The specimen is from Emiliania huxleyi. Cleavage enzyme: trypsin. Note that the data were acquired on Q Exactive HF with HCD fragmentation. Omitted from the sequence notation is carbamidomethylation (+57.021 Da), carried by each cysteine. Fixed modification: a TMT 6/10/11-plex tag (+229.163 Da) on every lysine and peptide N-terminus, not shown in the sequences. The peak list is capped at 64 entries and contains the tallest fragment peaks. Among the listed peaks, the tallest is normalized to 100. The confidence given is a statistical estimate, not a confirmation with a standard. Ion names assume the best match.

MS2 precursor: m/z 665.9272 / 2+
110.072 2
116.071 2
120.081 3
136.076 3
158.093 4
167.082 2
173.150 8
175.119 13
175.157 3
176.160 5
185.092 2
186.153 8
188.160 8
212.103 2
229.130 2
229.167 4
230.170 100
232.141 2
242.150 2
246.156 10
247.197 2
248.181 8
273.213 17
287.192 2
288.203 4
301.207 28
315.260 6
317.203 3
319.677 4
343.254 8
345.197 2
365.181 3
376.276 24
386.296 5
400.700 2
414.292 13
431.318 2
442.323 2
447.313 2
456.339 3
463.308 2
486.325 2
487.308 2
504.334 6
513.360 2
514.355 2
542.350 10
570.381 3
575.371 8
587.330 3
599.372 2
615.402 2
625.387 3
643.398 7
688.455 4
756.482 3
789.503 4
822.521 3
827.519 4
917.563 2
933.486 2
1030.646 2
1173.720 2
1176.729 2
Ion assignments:
230.17	intact tag
273.21	a(1)
301.21	b(1)
376.28	y(1)
386.30	a(2)
414.29	b(2)
486.33	y(2)-H2O
487.31	y(2)-NH3
504.33	y(2)
514.36	a(3)
542.35	b(3)
575.37	y(3)
615.40	a(4)
625.39	b(4)-H2O
643.40	b(4)
688.46	y(4)
756.48	b(5)
789.50	y(5)
827.52	b(6)
917.56	y(6)
1030.65	y(7)
Assignment: ALQTLAQK, near certain, 99%
Modified residues: only the fixed ones | Elemental formula: C54[13C]8H109N13[15N]2O16 | Monoisotopic mass: 1329.8386 Da | Precursor mass error: +1.0 ppm | Explained intensity: 61% | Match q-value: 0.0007 | Residues the ladder does not order: none